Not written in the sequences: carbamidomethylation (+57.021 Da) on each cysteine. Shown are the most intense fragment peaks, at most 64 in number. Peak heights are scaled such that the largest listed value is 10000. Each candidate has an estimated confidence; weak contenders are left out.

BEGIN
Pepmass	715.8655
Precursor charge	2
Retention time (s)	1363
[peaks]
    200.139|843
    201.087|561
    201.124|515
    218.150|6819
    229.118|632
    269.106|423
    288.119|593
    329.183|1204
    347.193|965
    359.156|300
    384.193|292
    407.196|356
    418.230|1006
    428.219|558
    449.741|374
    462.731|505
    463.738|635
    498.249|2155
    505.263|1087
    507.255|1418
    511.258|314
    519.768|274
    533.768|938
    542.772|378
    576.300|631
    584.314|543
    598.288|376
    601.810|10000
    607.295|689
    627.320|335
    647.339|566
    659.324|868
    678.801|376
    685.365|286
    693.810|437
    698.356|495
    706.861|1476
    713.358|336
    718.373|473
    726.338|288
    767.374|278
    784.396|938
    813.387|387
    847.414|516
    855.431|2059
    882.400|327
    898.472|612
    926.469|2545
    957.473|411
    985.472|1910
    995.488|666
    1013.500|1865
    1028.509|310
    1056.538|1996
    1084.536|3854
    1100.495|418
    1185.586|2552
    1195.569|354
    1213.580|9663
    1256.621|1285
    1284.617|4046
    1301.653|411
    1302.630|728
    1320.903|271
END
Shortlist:
* IDAQREAAASAEAK	99%
Formula: C58H99N19O23
Share of listed intensity explained: 87%
Organism: Chaetomium thermophilum
Neutral mass: 1429.716 Da
Order not fixed by the main ion series: A3-R5
Identified fragments: 200.139 y2-H2O | 201.087 EA internal | 201.124 a2 | 218.150 y2 | 229.118 b2 | 288.119 SAE internal | 329.183 y3-H2O | 347.193 y3 | 359.156 ASAE internal | 418.230 y4 | 463.738 b9²⁺ | 498.249 b10-H2O²⁺ | 505.263 y5 | 507.255 b10²⁺ | 533.768 b11-H2O²⁺ | 542.772 b11²⁺ | 576.300 y6 | 584.314 b5 | 598.288 b12-H2O²⁺ | 601.810 y12²⁺ | 607.295 b12²⁺ | 647.339 y7 | 659.324 y13²⁺ | 685.365 a6 | 706.861 precursor-H2O²⁺ | 713.358 b6 | 718.373 y8 | 767.374 b7-NH3 | 784.396 b7 | 847.414 y9 | 855.431 b8 | 898.472 a9 | 926.469 b9 | 995.488 b10-H2O | 1013.500 b10 | 1056.538 a11 | 1084.536 b11 | 1185.586 y12-NH3 | 1195.569 b12-H2O | 1213.580 b12 | 1256.621 a13 | 1284.617 b13

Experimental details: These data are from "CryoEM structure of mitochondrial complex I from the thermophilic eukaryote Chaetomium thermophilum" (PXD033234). Species: Thermochaetoides thermophila. Experimental condition: material: purified mitochondrial complex I. Proteins were subjected to digestion with trypsin. Instrument = Orbitrap Fusion Lumos; fragmentation = HCD.